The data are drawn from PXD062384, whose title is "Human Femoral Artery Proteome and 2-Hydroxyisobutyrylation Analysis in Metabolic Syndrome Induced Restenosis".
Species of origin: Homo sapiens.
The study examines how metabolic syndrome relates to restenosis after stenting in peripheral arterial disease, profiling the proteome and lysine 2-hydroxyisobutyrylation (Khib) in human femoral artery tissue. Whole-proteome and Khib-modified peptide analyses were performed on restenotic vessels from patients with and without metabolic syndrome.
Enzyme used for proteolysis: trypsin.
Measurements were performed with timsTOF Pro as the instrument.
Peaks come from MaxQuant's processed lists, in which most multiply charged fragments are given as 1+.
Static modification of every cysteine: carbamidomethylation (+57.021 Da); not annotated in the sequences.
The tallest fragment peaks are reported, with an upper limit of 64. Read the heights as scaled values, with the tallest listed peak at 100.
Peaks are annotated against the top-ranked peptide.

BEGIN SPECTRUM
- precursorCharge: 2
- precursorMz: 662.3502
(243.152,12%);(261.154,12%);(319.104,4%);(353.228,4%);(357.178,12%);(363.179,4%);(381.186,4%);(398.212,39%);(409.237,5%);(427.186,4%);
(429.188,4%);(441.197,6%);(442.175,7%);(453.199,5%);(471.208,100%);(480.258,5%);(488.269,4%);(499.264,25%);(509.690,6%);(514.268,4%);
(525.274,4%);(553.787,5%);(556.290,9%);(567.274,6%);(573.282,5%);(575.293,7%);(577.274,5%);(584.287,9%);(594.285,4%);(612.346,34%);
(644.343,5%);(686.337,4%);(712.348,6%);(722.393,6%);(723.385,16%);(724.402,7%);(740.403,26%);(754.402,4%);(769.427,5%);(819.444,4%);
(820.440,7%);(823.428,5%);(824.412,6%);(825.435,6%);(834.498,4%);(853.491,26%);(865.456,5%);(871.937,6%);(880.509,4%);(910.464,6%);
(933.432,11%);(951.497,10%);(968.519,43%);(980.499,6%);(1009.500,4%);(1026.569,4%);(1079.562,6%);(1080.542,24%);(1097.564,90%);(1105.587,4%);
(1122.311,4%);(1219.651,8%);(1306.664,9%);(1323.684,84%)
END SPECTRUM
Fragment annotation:
m/z 261.154: y2
m/z 357.178: int. DLQ
m/z 381.186: y3-NH3
m/z 398.212: y3
m/z 453.199: b4-H2O
m/z 471.208: b4
m/z 480.258: int. QLTH
m/z 499.264: y4
m/z 584.287: b5
m/z 612.346: y5
m/z 712.348: b6
m/z 722.393: y6-H2O
m/z 723.385: y6-NH3
m/z 740.403: y6
m/z 825.435: b7
m/z 853.491: y7
m/z 951.497: y8-NH3
m/z 968.519: y8
m/z 1079.562: y9-H2O
m/z 1080.542: y9-NH3
m/z 1097.564: y9
m/z 1323.684: parent
Assignment: (+26.02)-SLEDLQLTHNK - very likely
Modified residues: an acetaldehyde adduct on the N-terminus | Mass error: +2.1 ppm | Share of listed intensity explained: 72% | Bonds covered: 8 of 10 | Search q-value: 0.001 | Protein match: Lumican (LUM, P51884) | Protein positions: 138-148 | Precursor neutral mass: 1322.686 Da | Order not shown by the fragments: S1-L2, N10-K11